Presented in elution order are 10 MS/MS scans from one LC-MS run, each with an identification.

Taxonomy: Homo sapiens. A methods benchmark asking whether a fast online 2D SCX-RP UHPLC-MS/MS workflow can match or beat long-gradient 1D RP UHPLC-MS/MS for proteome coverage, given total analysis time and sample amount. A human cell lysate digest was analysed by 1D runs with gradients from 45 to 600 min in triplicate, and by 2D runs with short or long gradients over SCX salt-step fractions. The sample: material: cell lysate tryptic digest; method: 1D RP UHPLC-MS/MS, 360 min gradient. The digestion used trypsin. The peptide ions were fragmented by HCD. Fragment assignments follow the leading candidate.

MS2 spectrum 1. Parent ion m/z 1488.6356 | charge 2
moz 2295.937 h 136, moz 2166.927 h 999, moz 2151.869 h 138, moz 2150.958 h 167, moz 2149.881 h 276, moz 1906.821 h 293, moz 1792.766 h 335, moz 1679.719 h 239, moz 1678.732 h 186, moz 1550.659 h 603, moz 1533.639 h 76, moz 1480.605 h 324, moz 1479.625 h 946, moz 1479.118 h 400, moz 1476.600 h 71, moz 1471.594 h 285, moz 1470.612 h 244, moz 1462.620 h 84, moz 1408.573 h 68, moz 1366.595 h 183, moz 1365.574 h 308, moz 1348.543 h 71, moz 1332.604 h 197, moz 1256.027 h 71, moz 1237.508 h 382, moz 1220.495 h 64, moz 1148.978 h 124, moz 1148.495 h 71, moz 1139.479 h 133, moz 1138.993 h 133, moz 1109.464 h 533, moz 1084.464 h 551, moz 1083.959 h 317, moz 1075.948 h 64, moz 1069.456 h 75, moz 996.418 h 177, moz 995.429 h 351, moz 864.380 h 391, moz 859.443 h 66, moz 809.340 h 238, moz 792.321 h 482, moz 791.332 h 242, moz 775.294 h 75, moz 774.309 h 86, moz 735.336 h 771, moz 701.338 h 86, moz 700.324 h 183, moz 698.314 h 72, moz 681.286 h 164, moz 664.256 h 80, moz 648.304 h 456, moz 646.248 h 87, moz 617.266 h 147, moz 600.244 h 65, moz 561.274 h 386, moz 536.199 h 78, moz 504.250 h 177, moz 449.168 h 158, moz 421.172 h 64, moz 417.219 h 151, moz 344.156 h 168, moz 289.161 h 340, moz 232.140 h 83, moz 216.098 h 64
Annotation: 232.14 y2 +GR | 289.16 y3 +G | 417.22 y4 +Q | 504.25 y5 +S | 561.27 y6 +G | 648.30 y7 +S | 735.34 y8 +S | 864.38 y9 +E | 995.43 y10 +M | 1109.46 y11 +N | 1237.51 y12 +Q | 1365.57 y13 +Q | 1550.66 y15 +GQ | 1678.73 y16 +Q | 1792.77 y17 +N | 1906.82 y18 +N | 2166.93 y20 +PY | 1083.96 y20 2+ | 216.10 b2 +QS | 681.29 b6 | 809.34 b7 +Q | 1069.46 b9 +PY | 1220.50 y12-NH3 | 1348.54 y13-NH3 | 1476.60 y14-NH3 | 1533.64 y15-NH3 | 2149.88 y20-NH3 | 1138.99 y21-H2O 2+ | 1139.48 y21-NH3 2+ | 449.17 b4-NH3 | 536.20 b5-NH3 | 664.26 b6-NH3 | 791.33 b7-H2O | 792.32 b7-NH3 | 1408.57 b12-NH3 | 1479.12 p-H2O 2+ | 1479.63 p-NH3 2+ | 344.16 int. SQQ | 617.27 int. PYNNQ | 1084.46 y20 2+ iso1
Best hit: QSSYSQQPYNNQGQQQNMESSGSQGGR with an M+1 precursor (probable)

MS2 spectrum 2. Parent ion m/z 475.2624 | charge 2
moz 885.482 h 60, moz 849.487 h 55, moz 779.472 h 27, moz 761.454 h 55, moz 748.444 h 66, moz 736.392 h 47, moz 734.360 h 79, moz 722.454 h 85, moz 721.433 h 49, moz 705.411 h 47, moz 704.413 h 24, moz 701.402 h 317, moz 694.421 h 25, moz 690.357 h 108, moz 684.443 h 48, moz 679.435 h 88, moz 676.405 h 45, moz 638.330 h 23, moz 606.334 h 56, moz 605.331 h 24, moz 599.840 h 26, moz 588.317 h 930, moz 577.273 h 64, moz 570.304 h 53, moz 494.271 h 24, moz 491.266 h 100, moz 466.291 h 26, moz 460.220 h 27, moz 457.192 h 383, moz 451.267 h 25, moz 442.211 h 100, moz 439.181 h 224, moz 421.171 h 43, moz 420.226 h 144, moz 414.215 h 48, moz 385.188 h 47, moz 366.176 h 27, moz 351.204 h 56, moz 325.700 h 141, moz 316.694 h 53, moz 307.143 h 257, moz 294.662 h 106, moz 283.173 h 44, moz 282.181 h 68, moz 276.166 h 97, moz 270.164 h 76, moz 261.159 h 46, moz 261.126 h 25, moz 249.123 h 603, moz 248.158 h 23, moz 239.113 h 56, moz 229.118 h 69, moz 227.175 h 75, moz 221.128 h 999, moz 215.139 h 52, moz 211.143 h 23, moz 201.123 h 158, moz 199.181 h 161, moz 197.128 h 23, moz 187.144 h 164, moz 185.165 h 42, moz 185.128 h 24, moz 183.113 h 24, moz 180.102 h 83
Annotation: 307.14 y2 +C[Carbamidomethyl]K | 420.23 y3 +L | 491.27 y4 +A | 588.32 y5 +P | 294.66 y5 2+ | 701.40 y6 +L | 351.20 y6 2+ | 249.12 b2 +TF | 221.13 a2 | 185.13 int. AL | 211.14 int. LP | 261.16 int. FL | 282.18 int. LPA | 442.21 int. PALC[Carbamidomethyl]
Best hit: TFLPALC[Carbamidomethyl]K (secure)

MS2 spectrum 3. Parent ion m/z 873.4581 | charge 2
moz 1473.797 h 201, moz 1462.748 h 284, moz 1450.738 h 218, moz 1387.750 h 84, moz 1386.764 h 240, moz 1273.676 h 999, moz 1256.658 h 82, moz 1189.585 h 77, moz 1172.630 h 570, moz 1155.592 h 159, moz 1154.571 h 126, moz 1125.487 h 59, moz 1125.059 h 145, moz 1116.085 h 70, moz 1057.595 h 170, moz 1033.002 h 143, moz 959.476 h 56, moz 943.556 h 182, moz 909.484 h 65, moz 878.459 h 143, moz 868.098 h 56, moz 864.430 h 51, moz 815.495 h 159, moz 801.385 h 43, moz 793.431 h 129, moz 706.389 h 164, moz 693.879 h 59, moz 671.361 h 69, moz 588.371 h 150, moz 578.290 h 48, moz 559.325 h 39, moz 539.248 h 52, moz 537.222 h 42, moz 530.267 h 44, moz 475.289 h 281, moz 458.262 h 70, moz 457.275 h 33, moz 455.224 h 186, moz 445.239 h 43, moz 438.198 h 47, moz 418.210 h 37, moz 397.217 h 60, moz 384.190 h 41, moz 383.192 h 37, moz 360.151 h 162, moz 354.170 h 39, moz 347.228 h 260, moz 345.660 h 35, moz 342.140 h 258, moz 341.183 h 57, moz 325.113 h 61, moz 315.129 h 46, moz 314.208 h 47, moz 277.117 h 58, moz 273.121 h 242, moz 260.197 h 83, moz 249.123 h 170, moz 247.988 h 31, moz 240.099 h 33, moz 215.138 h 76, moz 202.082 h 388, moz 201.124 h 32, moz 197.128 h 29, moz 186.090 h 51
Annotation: 260.20 y2 +LK | 347.23 y3 +S | 475.29 y4 +Q | 588.37 y5 +I | 815.50 y7 +NL | 943.56 y8 +Q | 1057.60 y9 +N | 1172.63 y10 +N[Deamidated] | 1273.68 y11 +T | 1386.76 y12 +L | 693.88 y12 2+ | 1473.80 y13 +S | 202.08 b2 +SN | 273.12 b3 +A | 360.15 b4 +S | 457.28 y4-H2O | 458.26 y4-NH3 | 1155.59 y10-NH3 | 1256.66 y11-NH3 | 342.14 b4-H2O | 455.22 b5-H2O | 197.13 int. LT-H2O | 201.12 int. SL | 215.14 int. LT
Best hit: SNASLTN[Deamidated]NQNLIQSLK (probable); alternatively SNASLTNN[Deamidated]QNLIQSLK (outside chance)

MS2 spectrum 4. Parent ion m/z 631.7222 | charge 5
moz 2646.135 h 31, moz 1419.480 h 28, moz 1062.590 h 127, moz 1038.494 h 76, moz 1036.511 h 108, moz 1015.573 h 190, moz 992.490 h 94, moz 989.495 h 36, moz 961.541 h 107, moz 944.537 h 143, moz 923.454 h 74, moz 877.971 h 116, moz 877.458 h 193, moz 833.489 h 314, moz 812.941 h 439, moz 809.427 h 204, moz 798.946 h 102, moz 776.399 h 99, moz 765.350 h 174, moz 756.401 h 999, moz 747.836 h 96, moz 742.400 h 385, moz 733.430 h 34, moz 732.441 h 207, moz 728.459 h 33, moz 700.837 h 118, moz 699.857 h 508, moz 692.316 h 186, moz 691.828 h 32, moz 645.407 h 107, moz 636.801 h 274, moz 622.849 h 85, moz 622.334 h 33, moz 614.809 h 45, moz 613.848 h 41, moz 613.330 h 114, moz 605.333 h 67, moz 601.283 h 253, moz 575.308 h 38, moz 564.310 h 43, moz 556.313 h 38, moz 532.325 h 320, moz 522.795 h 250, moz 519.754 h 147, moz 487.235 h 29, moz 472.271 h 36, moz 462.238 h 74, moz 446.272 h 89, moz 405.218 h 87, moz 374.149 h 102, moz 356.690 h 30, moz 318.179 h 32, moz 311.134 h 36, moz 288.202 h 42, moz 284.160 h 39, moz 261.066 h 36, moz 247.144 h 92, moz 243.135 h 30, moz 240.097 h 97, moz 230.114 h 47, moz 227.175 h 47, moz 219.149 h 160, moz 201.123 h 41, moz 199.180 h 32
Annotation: 446.27 y4 | 575.31 y5 +E | 356.69 y6 2+ +H | 809.43 y7 +P | 405.22 y7 2+ | 462.24 y8 2+ +N | 1038.49 y9 +D | 519.75 y9 2+ | 601.28 y10 2+ +Y | 636.80 y11 2+ +A | 700.84 y12 2+ +Q | 765.35 y13 2+ +E | 614.81 b10 2+ | 699.86 b12 2+ +LG | 756.40 b13 2+ +L | 812.94 b14 2+ +I | 877.46 b15 2+ +E | 691.83 y12-H2O 2+ | 692.32 y12-NH3 2+ | 199.18 int. LI-CO | 201.12 int. LS | 227.18 int. LI | 243.14 int. EL
Best hit: SRLNQSQREELGLIEQAYDNPHEALSR with an M+1 precursor (probable)

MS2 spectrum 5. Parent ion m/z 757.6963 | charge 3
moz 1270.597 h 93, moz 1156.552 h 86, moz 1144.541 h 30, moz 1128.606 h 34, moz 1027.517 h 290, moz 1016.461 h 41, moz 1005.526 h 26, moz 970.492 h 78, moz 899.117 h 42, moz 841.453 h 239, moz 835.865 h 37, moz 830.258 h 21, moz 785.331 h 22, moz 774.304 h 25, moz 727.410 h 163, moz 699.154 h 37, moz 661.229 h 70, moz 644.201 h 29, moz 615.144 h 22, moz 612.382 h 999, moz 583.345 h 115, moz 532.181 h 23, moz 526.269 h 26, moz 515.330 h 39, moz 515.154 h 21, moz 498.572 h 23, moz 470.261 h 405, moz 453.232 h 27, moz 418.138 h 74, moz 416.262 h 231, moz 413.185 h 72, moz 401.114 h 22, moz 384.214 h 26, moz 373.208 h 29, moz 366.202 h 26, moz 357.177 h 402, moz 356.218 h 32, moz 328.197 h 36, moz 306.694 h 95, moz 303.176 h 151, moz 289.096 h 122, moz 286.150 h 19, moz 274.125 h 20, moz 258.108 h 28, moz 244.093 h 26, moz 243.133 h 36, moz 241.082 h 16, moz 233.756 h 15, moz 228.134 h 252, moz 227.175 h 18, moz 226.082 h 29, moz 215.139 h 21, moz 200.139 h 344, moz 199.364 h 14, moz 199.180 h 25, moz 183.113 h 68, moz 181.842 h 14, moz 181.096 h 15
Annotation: 303.18 y2 +QR | 416.26 y3 +L | 515.33 y4 +V | 612.38 y5 +P | 306.69 y5 2+ | 727.41 y6 +D | 841.45 y7 +N | 970.49 y8 +E | 1027.52 y9 +G | 1156.55 y10 +E | 1270.60 y11 +N | 228.13 b2 +NI | 357.18 b3 +E | 470.26 b4 +L | 583.35 b5 +I | 286.15 y2-NH3 | 835.87 y14-NH3 2+ | 453.23 b4-NH3 | 200.14 a2 | 199.18 int. LI-CO | 215.14 int. IE-CO | 226.08 int. EN-H2O | 227.18 int. LI | 243.13 int. IE | 244.09 int. EN | 258.11 int. QE | 274.13 int. IC[Carbamidomethyl] | 289.10 int. C[Carbamidomethyl]Q | 356.22 int. IEL | 418.14 int. C[Carbamidomethyl]QE | 532.18 int. C[Carbamidomethyl]QEN
Best hit: NIELIC[Carbamidomethyl]QENEGENDPVLQR with an M+1 precursor (probable); alternatively NIELIC[Carbamidomethyl]Q[Deamidated]ENEGENDPVLQR (outside chance)

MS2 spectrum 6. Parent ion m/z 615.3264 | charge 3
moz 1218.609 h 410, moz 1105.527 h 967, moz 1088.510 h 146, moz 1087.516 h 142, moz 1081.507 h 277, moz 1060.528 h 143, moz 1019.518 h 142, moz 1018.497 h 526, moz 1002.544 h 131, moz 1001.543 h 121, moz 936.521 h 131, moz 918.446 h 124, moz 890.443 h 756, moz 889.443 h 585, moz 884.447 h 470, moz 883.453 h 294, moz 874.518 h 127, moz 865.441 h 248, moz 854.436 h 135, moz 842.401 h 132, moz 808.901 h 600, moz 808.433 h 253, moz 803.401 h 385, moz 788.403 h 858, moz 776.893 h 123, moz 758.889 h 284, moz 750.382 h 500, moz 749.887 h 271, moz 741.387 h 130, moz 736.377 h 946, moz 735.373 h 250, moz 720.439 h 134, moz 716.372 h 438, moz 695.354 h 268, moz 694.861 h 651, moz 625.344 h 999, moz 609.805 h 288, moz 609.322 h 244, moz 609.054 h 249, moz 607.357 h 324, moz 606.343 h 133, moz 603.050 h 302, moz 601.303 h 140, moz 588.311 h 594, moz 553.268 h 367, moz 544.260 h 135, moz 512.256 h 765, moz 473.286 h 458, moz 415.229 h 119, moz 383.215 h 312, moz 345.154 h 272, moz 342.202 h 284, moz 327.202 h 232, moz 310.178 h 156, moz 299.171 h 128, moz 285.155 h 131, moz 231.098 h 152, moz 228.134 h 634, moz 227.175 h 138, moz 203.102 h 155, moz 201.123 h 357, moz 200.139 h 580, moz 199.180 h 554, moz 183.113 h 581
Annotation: 383.22 y3 +AHR | 512.26 y4 +E | 625.34 y5 +L | 788.40 y6 +Y | 889.44 y7 +T | 1018.50 y8 +E | 1105.53 y9 +S | 553.27 y9 2+ | 1218.61 y10 +L | 609.81 y10 2+ | 694.86 y12 2+ +GL | 758.89 y13 2+ +Q | 228.13 b2 +QV | 327.20 b3 +V | 1087.52 y9-H2O | 544.26 y9-H2O 2+ | 749.89 y13-H2O 2+ | 750.38 y13-NH3 2+ | 310.18 b3-NH3 | 607.36 b6-H2O | 720.44 b7-H2O | 936.52 b9-H2O | 200.14 a2 | 609.32 p-NH3 3+ | 183.11 int. LS-H2O | 199.18 int. LL-CO | 201.12 int. LS | 203.10 int. ET-CO | 227.18 int. LL | 231.10 int. ET | 285.16 int. VQG | 299.17 int. QGL | 890.44 y7 iso1 | 1088.51 y9-H2O iso1
Best hit: QVVQGLLSETYLEAHR with an M+1 precursor (probable)

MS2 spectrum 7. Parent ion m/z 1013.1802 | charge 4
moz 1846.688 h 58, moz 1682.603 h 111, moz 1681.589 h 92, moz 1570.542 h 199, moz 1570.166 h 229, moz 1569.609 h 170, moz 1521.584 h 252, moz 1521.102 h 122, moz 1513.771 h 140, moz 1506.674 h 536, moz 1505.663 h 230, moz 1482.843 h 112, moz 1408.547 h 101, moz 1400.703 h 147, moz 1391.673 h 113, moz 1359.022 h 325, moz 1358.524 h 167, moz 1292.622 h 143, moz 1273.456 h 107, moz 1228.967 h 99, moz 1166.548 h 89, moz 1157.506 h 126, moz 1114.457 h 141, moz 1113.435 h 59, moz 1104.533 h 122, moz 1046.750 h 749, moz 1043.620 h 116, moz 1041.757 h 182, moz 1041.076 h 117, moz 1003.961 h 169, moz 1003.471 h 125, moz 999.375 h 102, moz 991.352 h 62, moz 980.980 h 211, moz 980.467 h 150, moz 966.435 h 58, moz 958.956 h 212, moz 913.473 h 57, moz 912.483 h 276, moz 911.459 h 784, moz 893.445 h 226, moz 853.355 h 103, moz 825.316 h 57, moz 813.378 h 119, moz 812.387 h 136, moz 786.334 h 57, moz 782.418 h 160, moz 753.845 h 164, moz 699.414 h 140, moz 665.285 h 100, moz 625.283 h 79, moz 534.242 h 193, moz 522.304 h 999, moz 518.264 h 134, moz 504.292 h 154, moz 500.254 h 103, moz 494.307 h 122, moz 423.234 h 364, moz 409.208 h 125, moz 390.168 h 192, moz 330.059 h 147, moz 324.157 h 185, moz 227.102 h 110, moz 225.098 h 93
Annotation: 534.24 y5 | 665.29 y6 +M | 825.32 y7 +C[Carbamidomethyl] | 999.38 y9 +SS | 1113.44 y10 +N | 1273.46 y11 +C[Carbamidomethyl] | 1681.59 y14 +NYM | 991.35 y16 2+ +HY | 1228.97 y20 2+ | 1358.52 y23 2+ +GSD | 1521.10 y26 2+ +PEV | 1569.61 y27 2+ +P | 1046.75 y27 3+ | 225.10 b2 +HS | 423.23 b4 +VV | 522.30 b5 +V | 782.42 b7 +PY | 911.46 b8 +E | 504.29 b5-H2O | 893.45 b8-H2O | 494.31 a5 | 227.10 int. EP | 324.16 int. EPP | 390.17 int. PYE | 1359.02 y23 2+ iso1 | 1682.60 y14 iso1
Best hit: HSVVVPYEPPEVGSDC[Carbamidomethyl]TTIHYNYMC[Carbamidomethyl]NSSC[Carbamidomethyl]MGGMNR with an M+1 precursor (probable)

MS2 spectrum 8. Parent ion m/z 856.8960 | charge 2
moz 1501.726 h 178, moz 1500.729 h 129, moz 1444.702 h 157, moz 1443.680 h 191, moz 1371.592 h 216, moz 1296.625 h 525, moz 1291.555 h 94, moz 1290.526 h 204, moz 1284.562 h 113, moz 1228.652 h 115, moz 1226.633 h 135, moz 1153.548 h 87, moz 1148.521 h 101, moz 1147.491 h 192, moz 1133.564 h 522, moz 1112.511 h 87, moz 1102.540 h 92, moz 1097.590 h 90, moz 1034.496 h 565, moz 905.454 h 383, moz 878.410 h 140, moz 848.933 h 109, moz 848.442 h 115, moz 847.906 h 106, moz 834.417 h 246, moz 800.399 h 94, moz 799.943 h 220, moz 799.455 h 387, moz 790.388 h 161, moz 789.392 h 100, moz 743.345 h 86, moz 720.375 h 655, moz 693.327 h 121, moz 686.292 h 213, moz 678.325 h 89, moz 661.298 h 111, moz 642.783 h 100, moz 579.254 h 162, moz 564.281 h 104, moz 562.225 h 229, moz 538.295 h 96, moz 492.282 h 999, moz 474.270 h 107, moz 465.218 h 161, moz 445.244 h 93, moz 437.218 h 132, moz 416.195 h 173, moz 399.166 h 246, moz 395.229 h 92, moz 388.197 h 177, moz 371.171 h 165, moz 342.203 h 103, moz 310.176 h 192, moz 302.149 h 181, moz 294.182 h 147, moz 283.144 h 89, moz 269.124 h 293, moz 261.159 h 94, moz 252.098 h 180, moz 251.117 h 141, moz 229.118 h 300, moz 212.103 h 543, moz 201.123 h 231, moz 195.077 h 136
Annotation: 294.18 y2 +FK | 395.23 y3 +T | 492.28 y4 +P | 720.38 y6 +PM | 834.42 y7 +N | 905.45 y8 +A | 1034.50 y9 +E | 1133.56 y10 +V | 1296.63 y11 +Y | 1500.73 y13 +GF | 212.10 b2 +NP | 269.12 b3 +G | 416.20 b4 +F | 579.25 b5 +Y | 678.33 b6 +V | 878.41 b8 +EA | 474.27 y4-H2O | 790.39 y14-H2O 2+ | 195.08 b2-NH3 | 251.12 b3-H2O | 252.10 b3-NH3 | 399.17 b4-NH3 | 562.23 b5-NH3 | 661.30 b6-NH3 | 388.20 a4 | 847.91 p-NH3 2+ | 201.12 int. VE-CO | 229.12 int. VE | 302.15 int. PGF | 564.28 int. PGFYV | 693.33 int. PGFYVE | 1501.73 y13 iso1
Best hit: NPGFYVEANPMPTFK with an M+1 precursor (probable)

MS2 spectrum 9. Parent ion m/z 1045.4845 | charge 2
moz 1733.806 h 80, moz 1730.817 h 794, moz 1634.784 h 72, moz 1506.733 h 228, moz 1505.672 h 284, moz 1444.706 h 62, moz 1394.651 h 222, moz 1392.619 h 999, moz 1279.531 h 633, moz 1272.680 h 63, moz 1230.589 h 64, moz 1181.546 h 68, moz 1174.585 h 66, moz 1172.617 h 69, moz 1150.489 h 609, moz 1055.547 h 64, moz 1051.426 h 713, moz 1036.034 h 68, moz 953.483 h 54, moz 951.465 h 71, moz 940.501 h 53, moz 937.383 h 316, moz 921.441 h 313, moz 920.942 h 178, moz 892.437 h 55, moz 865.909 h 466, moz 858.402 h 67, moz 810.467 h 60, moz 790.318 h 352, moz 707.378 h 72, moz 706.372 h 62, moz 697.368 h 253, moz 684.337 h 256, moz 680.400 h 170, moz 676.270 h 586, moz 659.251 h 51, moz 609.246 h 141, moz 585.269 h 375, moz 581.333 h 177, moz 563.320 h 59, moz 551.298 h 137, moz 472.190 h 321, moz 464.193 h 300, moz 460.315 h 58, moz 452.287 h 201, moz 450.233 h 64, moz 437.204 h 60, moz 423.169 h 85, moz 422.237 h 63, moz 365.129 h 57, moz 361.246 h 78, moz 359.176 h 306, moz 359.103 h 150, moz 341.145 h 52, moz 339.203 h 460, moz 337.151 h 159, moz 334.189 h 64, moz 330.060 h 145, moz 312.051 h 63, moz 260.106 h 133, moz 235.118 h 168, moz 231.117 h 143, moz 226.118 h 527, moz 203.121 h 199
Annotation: 464.19 y3 +C[Carbamidomethyl]ER | 676.27 y5 +PD | 790.32 y6 +N | 937.38 y7 +F | 1051.43 y8 +N | 1150.49 y9 +V | 1279.53 y10 +E | 1392.62 y11 +L | 1730.82 y14 +PQI | 865.91 y14 2+ | 231.12 b2 +VM | 359.18 b3 +Q | 697.37 b6 +PQI | 810.47 b7 +L | 659.25 y5-NH3 | 920.94 y15-H2O 2+ | 921.44 y15-NH3 2+ | 203.12 a2 | 226.12 int. QP | 260.11 int. MQ | 339.20 int. PQI | 452.29 int. PQIL | 581.33 int. PQILE | 680.40 int. PQILEV
Best hit: VMQPQILEVNFNPDC[Carbamidomethyl]ER with an M+1 precursor (probable)

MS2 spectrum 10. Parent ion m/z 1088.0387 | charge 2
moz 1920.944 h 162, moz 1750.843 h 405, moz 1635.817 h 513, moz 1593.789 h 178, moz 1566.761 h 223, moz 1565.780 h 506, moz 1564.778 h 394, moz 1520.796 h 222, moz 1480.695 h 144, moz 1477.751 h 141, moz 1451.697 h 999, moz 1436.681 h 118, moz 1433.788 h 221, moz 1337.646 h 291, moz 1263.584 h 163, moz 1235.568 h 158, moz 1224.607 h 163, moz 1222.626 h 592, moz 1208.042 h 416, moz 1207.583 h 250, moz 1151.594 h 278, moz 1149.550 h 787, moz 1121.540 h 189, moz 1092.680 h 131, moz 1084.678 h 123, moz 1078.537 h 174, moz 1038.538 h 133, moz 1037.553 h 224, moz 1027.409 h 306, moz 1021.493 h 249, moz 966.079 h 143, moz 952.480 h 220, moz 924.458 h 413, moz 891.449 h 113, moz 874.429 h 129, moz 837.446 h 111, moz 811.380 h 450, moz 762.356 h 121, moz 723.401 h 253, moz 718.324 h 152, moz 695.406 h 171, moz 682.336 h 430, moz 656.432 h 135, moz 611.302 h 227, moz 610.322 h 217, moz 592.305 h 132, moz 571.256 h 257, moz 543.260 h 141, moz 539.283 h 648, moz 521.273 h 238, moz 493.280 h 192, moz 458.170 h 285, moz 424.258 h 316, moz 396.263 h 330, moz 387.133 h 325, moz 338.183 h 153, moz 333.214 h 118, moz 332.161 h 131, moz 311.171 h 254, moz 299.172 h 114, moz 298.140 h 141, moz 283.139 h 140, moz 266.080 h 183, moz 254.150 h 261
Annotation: 338.18 y2 +YR | 611.30 y4 +C[Carbamidomethyl]I | 682.34 y5 +A | 811.38 y6 +E | 924.46 y7 +L | 1037.55 y8 +L | 1151.59 y9 +N | 1222.63 y10 +A | 1337.65 y11 +D | 1451.70 y12 +N | 1564.78 y13 +I | 1635.82 y14 +A | 1750.84 y15 +D | 1920.94 y17 +GL | 254.15 b3 +PGV | 311.17 b4 +G | 424.26 b5 +L | 539.28 b6 +D | 610.32 b7 +A | 723.40 b8 +I | 837.45 b9 +N | 952.48 b10 +D | 521.27 b6-H2O | 592.31 b7-H2O | 396.26 a5 | 695.41 a8 | 1078.54 p-H2O 2+ | 299.17 int. AIN | 1565.78 y13 iso1
Best hit: PGVGLDAINDANLLEAC[Carbamidomethyl]IYR with an M+1 precursor (probable)